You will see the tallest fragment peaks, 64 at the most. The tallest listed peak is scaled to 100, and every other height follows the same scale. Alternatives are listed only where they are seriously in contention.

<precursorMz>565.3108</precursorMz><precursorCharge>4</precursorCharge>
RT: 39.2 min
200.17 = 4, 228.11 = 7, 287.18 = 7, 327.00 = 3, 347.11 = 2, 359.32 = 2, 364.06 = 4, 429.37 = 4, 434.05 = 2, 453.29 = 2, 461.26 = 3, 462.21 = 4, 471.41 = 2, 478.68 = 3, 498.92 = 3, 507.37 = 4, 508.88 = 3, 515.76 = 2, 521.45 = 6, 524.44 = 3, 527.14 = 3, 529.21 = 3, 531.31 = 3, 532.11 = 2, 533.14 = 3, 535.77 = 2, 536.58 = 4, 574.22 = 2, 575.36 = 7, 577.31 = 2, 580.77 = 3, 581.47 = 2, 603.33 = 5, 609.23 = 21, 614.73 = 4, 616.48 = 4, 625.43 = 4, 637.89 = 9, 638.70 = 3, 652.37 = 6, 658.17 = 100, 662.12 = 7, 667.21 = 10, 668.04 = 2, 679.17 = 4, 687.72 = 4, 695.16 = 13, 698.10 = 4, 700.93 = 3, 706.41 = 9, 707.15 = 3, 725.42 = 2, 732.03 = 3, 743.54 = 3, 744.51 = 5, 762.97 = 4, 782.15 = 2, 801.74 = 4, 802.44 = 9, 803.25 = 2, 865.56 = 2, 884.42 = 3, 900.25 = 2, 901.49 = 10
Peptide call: (cam)-TQFGDKIHNFGVIQEKLAR
Estimated confidence: 70%
Labelled peaks: 287.18: b2; 359.32: y3; 609.23: y16+++; 616.48: y5; 637.89: y11++; 658.17: y17+++; 695.16: y18-H2O+++ or y18-NH3+++; 706.41: y12++ or a6; 744.51: y6

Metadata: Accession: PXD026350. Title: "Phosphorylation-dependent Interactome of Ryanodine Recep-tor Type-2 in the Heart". Biological source: Mus musculus. The sample: material: heart ventricle lysate. The protease used was trypsin. How were the spectra acquired? On LTQ Orbitrap Discovery, using CID. Low-resolution MS/MS; allow 0.5 m/z on fragment masses.